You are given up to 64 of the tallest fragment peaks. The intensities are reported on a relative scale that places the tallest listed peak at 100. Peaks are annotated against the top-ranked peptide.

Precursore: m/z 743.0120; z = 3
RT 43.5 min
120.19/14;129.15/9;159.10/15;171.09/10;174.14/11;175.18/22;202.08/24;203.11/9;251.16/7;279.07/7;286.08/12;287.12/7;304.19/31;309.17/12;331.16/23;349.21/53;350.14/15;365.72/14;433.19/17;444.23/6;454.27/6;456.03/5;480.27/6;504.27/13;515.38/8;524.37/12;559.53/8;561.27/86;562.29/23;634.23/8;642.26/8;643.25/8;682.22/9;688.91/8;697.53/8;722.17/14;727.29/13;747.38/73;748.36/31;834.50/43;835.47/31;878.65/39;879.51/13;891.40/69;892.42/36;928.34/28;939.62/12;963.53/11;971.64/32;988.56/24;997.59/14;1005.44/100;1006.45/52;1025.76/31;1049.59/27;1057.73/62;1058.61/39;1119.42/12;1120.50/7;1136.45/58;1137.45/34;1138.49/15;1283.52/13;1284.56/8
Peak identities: {"imm(F)": 120.19, "imm(W)": 159.10, "b2": 171.09, "y1": 175.18, "b3 or y2-18": 286.08, "y2": 304.19, "y3": 433.19, "a5": 444.23, "b5-18": 454.27, "y4": 504.27, "y5": 561.27, "y5 M+1": 562.29, "b13^2": 697.53, "b7": 727.29, "y6": 747.38, "y6 M+1": 748.36, "y15^2": 878.65, "y8": 891.40, "y8 M+1": 892.42, "y16^2 or b9": 928.34, "y17^2": 971.64, "y9": 1005.44, "y9 M+1": 1006.45, "y19^2": 1057.73}
Assignment: IGDSVVRNSFM[+15.9949]NGSWGAEER, 0.99
Precursor mass error: +0.8 ppm
Intensity explained: 54%
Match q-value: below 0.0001
Taxon: Mus musculus
Precursor neutral mass: 2226.014 Da
Residues the ladder does not order: S4-V5, V6-R7, N8-M11

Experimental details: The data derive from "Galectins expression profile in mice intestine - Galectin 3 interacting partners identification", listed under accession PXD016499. The biological source of the sample is Mus musculus. Sample details: strain: C57BL/6; material: jejunum enterocytes. The protease here was trypsin. The technique used to fragment the peptides was HCD. Fragment masses are of low resolution, good to about 0.5 m/z.